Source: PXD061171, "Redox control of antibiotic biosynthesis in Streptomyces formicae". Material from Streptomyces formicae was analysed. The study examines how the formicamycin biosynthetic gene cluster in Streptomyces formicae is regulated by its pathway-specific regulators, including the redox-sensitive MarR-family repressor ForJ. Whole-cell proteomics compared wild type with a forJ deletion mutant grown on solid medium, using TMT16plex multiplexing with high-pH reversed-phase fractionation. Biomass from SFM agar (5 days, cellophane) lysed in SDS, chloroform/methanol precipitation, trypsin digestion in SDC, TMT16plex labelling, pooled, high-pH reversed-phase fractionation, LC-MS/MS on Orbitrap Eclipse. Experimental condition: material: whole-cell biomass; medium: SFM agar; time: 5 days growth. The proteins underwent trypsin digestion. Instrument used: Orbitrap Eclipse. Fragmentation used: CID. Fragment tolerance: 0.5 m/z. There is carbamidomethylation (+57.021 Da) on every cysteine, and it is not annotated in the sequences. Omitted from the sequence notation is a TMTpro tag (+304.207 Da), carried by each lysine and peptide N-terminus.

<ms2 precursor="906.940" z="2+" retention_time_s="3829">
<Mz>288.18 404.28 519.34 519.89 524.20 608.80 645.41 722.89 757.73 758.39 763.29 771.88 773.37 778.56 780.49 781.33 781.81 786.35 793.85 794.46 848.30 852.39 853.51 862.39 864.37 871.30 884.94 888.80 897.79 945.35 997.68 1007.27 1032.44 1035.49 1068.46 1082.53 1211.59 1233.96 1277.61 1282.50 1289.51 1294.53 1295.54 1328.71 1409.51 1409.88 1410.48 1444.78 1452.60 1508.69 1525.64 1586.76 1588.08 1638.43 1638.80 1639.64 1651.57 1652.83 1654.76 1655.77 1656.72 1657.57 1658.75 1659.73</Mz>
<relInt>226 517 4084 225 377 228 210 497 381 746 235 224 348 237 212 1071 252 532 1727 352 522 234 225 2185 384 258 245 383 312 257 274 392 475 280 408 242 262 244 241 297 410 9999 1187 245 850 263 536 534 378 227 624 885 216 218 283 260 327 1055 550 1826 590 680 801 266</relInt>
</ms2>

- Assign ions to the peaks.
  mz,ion
1294.53,y(11)
519.34,b(2)
1295.54,y(11) M+1
781.33,y(6)
1409.51,y(12)
404.28,b(1)
1032.44,b(7)
1289.51,b(10)
1068.46,y(9)
1452.60,b(11)
524.20,y(3)
1638.80,b(12)
1639.64,b(12) M+1
1277.61,y(11)-NH3
763.29,y(6)-H2O

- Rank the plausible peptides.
  VDPESAEGAEYWR
Est. probability: 99%

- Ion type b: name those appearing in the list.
  b1, b2, b7, b10, b11 and b12.

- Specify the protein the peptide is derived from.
  Integral membrane protein (KY5_1910, A0A291Q5W4), residues 118 to 130.

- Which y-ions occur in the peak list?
  y3, y6, y9, y11 and y12.

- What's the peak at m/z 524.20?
  The m/z 524.20 peak is y(3), meaning the last 3 residues (YWR), charge 1+.